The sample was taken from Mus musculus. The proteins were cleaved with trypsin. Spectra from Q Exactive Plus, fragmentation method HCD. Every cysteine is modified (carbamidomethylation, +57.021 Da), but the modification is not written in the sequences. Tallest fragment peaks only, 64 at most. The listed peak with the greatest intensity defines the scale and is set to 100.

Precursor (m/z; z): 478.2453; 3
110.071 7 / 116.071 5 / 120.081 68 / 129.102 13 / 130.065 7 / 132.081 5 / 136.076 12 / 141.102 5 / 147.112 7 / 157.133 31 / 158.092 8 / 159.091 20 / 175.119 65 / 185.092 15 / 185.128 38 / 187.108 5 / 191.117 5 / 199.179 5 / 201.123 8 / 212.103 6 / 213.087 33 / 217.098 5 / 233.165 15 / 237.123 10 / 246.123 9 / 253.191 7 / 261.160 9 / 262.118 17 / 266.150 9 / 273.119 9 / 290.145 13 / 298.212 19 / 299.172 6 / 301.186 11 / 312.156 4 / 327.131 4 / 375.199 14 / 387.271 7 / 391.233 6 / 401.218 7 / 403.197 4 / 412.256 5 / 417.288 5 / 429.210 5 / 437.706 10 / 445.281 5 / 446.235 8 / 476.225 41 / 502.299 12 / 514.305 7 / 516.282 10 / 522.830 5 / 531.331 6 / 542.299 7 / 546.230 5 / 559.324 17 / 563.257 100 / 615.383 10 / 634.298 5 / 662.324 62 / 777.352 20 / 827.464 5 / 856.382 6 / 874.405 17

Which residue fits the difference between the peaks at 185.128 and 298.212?
The gap comes to 113.084. The residue that fits is leucine or isoleucine (L/I), residue mass 113.084.

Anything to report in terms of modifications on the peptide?
No reportable modification.

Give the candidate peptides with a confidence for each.
1. LALFNPDVSWDR (99%)

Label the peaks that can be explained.
y1+ at 175.119; y2+ at 290.145; y3+ at 476.225; y4+ at 563.257; y5+ at 662.324; y6+ at 777.352; y7+ at 874.405; y7++ at 437.706; b2+ at 185.128; b3+ at 298.212; b4+ at 445.281; b5+ at 559.324; y1-NH3+ at 158.092; y2-NH3+ at 273.119; y4-NH3+ at 546.230; b5-NH3+ at 542.299; a2+ at 157.133; a4+ at 417.288; a5+ at 531.331; int. PD-CO at 185.092; int. VS at 187.108; int. NP at 212.103; int. PD at 213.087; int. LF-CO at 233.165; int. LF at 261.160; int. FN at 262.118; int. PDV at 312.156; int. NPD at 327.131; int. LFN at 375.199; F immonium at 120.081; W immonium at 159.091

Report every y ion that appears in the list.
y1, y2, y3, y4, y5, y6 and y7.

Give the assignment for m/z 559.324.
You are looking at b5+ at m/z 559.324, which corresponds to the first 5 residues (LALFN), charge 1+.

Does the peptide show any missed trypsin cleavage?
Count: 0.

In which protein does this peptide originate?
Cytochrome c oxidase subunit NDUFA4 (Ndufa4, Q62425), residues 36 to 47.